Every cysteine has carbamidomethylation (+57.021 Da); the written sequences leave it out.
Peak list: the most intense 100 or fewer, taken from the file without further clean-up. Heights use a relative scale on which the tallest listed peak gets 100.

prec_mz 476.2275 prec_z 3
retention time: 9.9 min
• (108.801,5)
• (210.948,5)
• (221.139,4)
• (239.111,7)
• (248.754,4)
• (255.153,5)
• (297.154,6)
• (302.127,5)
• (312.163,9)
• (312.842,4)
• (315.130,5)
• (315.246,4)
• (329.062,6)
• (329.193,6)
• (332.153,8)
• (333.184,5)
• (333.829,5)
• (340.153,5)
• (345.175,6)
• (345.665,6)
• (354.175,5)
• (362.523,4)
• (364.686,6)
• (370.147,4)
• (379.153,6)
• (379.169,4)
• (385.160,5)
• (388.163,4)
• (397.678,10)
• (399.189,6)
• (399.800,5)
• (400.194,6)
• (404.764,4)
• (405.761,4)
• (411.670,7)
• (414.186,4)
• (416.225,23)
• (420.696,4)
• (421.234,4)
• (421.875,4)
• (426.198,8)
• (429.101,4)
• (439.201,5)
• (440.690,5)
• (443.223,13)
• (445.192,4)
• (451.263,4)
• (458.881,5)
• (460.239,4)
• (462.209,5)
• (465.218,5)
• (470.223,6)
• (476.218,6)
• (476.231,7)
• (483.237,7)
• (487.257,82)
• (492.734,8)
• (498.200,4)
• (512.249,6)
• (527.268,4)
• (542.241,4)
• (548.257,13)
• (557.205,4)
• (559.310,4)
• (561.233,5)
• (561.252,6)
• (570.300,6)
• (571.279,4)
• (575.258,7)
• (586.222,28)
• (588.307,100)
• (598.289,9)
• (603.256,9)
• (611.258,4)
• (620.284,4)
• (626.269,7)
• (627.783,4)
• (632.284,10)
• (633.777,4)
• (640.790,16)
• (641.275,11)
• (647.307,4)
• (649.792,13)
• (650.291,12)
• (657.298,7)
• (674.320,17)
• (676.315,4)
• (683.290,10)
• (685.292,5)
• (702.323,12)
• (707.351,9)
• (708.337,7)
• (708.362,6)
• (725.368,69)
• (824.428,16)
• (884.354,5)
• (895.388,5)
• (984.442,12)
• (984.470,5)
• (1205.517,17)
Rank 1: KGEQCVHTASGPR
P(correct): 99%
Also possible: none found
Mods: only the fixed ones; Formula: C57H95N21O20S; Theoretical neutral mass: 1425.6783 Da; Precursor error: -12.3 ppm; Explained intensity: 60%; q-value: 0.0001; Protein: Neurogenic locus notch homolog protein 2 (NOTCH2, Q04721); Protein's organism: Homo sapiens; Precursor neutral mass: 1425.661 Da
What each peak is: 239.11 (internal HT) | 297.15 (b3-H2O) | 302.13 (b5^2+) | 312.16 (y3-NH3) | 315.13 (internal GEQ) | 329.19 (y3) | 354.18 (y7-H2O^2+) | 388.16 (internal QCV) | 399.19 (y4-NH3) | 416.23 (y4) | 426.20 (b4-NH3) | 443.22 (b4) | 462.21 (b8-NH3^2+) | 470.22 (precursor-H2O^3+) | 476.23 (precursor^3+) | 487.26 (y5) | 492.73 (y9^2+) | 548.26 (y10-NH3^2+) | 570.30 (y6-H2O) | 571.28 (y6-NH3) | 575.26 (a5) | 586.22 (b5-NH3) | 588.31 (y6) | 603.26 (b5) | 640.79 (y12-H2O^2+) | 641.28 (y12-NH3^2+) | 649.79 (y12^2+) | 650.29 (y12^2+ isotope) | 685.29 (b6-NH3) | 702.32 (b6) | 707.35 (y7-H2O) | 708.34 (y7-NH3) | 725.37 (y7) | 824.43 (y8) | 984.47 (y9)

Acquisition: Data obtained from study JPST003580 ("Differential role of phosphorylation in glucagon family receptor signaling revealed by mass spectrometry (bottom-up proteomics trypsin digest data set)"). Derived from Homo sapiens. Conditions of this sample: strain: FreeStyle 293-F; material: cells; treatment: GIP (1-42); dose: 1 µM; time: 10 min. The protease here was trypsin.